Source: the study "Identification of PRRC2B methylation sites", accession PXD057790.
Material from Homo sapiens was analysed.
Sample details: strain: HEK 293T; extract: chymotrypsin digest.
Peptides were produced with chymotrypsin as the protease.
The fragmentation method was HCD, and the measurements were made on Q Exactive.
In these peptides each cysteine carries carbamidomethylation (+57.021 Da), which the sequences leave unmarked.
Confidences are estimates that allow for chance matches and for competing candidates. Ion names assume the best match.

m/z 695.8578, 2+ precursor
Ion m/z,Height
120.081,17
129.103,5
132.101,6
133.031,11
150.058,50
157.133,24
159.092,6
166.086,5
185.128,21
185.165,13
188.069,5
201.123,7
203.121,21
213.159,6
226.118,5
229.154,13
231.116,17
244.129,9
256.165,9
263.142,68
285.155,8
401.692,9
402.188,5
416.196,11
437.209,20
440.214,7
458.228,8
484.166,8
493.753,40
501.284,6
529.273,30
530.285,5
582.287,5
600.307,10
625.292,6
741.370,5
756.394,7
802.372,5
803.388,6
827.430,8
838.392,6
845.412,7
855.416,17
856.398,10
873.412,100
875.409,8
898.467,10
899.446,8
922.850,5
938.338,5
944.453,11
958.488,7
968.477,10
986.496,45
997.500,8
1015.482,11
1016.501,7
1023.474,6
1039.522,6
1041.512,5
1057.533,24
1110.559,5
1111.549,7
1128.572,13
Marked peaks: y1 +M (150.058); y2 +I (263.142); b2 +MV (231.116); b4 +GQ (416.196); b8 (802.372); b9 +A (873.412); b10 +I (986.496); b11 +A (1057.533); b12 +A (1128.572); b10-H2O (968.477); b11-H2O (1039.522); b12-H2O (1110.559); b12-NH3 (1111.549); a2 (203.121); a9 (845.412); internal AI-CO (157.133); internal AI (185.128); internal LS (201.123); internal AIA (256.165); internal VGQ (285.155)
Shortlist:
- MVGQLSEGAIAAIM | 99%
Mods: none; Chemical formula: C59H103N15O19S2; Calculated mass: 1389.6996 Da; Error: +1.0 ppm; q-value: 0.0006; Protein match: Replication protein A 70 kDa DNA-binding subunit (RPA1, P27694); Taxon: Homo sapiens; Precursor neutral mass: 1389.701 Da